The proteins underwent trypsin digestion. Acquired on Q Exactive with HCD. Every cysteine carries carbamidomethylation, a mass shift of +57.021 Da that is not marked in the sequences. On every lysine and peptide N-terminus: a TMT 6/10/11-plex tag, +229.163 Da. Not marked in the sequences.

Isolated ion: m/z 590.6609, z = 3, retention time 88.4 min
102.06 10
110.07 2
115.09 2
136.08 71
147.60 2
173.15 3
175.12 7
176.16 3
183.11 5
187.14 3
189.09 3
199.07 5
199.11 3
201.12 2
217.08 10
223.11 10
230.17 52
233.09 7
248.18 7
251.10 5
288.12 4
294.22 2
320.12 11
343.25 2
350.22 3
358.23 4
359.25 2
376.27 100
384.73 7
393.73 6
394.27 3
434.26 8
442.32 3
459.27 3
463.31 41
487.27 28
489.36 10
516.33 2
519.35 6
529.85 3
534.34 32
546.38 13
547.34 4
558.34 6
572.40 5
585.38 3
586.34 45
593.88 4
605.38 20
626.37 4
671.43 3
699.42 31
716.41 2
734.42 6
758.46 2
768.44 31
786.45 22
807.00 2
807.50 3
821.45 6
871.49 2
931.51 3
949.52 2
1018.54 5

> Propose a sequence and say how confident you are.
GAEVLSYSEAASK - near certain

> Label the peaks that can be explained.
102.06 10 immonium E
110.07 2 unknown
115.09 2 unknown
136.08 71 immonium Y
147.60 2 unknown
173.15 3 unknown
175.12 7 unknown
176.16 3 unknown
183.11 5 int. LS-H2O
187.14 3 unknown
189.09 3 int. SE-CO
199.07 5 int. SE-H2O
199.11 3 unknown
201.12 2 int. LS
217.08 10 int. SE
223.11 10 int. SY-CO
230.17 52 tag ion
233.09 7 int. SY-H2O
248.18 7 unknown
251.10 5 int. SY
288.12 4 int. SEA
294.22 2 unknown
320.12 11 unknown
343.25 2 unknown
350.22 3 unknown
358.23 4 b2
359.25 2 y1-NH3
376.27 100 y1
384.73 7 unknown
393.73 6 unknown
394.27 3 unknown
434.26 8 unknown
442.32 3 unknown
459.27 3 a3
463.31 41 y2
487.27 28 b3
489.36 10 unknown
516.33 2 y3-H2O
519.35 6 unknown
529.85 3 unknown
534.34 32 y3
546.38 13 unknown
547.34 4 unknown
558.34 6 a4
572.40 5 unknown
585.38 3 unknown
586.34 45 b4
593.88 4 unknown
605.38 20 y4
626.37 4 unknown
671.43 3 a5
699.42 31 b5
716.41 2 y5-H2O
734.42 6 y5
758.46 2 a6
768.44 31 b6-H2O
786.45 22 b6
807.00 2 unknown
807.50 3 unknown
821.45 6 y6
871.49 2 unknown
931.51 3 b7-H2O
949.52 2 b7
1018.54 5 b8-H2O